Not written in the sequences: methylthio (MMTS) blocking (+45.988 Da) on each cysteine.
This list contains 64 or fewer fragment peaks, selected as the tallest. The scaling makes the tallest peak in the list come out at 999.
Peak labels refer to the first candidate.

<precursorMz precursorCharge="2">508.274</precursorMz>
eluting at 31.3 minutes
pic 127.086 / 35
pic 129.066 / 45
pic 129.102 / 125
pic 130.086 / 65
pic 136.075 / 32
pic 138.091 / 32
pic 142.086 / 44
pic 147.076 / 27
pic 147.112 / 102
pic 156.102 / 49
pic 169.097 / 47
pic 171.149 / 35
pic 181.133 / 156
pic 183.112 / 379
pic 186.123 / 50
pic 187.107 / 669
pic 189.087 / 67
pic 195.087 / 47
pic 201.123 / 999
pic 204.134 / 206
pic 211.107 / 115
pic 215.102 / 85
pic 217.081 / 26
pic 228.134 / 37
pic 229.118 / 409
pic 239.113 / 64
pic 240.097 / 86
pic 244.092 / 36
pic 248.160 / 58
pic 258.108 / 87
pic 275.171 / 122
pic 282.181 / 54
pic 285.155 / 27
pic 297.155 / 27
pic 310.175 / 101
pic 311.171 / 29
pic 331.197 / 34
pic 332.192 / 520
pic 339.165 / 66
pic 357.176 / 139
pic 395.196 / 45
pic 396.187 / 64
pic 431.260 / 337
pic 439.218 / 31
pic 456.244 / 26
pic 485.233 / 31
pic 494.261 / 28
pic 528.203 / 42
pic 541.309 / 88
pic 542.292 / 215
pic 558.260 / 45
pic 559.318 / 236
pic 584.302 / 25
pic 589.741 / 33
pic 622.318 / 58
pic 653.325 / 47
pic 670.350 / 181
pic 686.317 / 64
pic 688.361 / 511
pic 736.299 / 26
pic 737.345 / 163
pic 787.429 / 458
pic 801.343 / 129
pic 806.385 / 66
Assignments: 147.112 (y1), 204.134 (y2), 275.171 (y3), 332.192 (y4), 431.260 (y5), 559.318 (y6), 688.361 (y7), 787.429 (y8), 229.118 (b2), 129.102 (y1-H2O), 130.086 (y1-NH3), 186.123 (y2-H2O), 187.107 (y2-NH3), 542.292 (y6-NH3), 670.350 (y7-H2O), 211.107 (b2-H2O), 310.175 (b3-H2O), 439.218 (b4-H2O), 201.123 (a2), 129.066 (int(GA)), 228.134 (int(QV)), 240.097 (int(EQ-H2O)), 258.108 (int(EQ)), 285.155 (int(QVG)), 339.165 (int(VEQ-H2O)), 357.176 (int(VEQ)), 456.244 (int(VVEQ))
Likeliest peptide: EVVEQVGAGK
Probability: 99%
Modifications: none | Chemical formula: C43H74N12O16 | Calculated monoisotopic mass: 1014.5346 Da | Bonds covered: 8 of 9 | Taxon: Marchantia polymorpha | Neutral mass: 1014.533 Da
Likely also present: DVDGAYM(+15.99)TK (2+, m/z 508.22): 215.102 (b2), 248.160 (y2), 395.196 (y3), 558.260 (y4), 686.317 (y6), 801.343 (y7)

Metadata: The analysed material came from Marchantia polymorpha. The peptides result from digestion with trypsin. Spectra from Orbitrap Exploris 480, fragmentation method HCD.